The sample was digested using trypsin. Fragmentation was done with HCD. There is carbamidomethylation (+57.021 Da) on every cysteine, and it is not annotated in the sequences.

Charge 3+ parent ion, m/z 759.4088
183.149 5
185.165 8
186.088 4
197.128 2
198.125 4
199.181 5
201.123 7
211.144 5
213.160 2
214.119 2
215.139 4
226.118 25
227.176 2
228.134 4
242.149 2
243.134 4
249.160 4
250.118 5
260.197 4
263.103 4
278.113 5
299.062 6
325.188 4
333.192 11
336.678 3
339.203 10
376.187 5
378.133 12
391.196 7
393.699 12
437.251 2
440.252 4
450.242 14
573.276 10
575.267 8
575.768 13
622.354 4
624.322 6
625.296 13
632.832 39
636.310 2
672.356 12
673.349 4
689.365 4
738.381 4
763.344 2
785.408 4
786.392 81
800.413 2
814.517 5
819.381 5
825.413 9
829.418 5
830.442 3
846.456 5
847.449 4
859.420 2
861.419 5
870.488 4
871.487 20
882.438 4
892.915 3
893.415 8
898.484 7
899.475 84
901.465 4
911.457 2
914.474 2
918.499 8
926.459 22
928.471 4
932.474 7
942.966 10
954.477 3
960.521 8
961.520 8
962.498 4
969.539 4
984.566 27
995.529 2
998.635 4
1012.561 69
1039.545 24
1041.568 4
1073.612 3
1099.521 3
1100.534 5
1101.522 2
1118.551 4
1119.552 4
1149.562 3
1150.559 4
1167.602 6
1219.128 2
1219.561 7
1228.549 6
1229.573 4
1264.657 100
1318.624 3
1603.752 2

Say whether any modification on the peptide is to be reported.
Yes, it bears deamidation on N7.

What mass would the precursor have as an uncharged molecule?
2275.205 Da = 3 × (m/z − 1.00728).

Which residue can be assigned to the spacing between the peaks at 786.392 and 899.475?
The distance between the peaks is 113.083, which fits the residue mass of leucine or isoleucine (L/I), 113.084.

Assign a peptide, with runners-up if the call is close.
RLAACVN(+0.98)LIPQITSIYEWK
Probability correct: 99%

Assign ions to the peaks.
mz,ion
183.15,int IP-CO
197.13,int IT-H2O
198.13,b4-NH3^2+
199.18,int LI-CO
201.12,int SI
211.14,int IP
215.14,int IT
226.12,int PQ
227.18,int LI
242.15,int QI
333.19,y2
339.20,int IPQ
393.70,b7^2+
440.25,int PQIT
450.24,b8^2+
624.32,y10-NH3^2+
625.30,y4
632.83,y10^2+
738.38,y5
786.39,b7
825.41,y6
871.49,a8
899.48,b8
926.46,y7
984.57,a9
995.53,b9-NH3
1012.56,b9
1039.55,y8
1167.60,y9
1264.66,y10

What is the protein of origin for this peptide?
Protein CutA (CUTA, O60888), residues 92 to 110.

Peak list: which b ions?
b7, b8 and b9.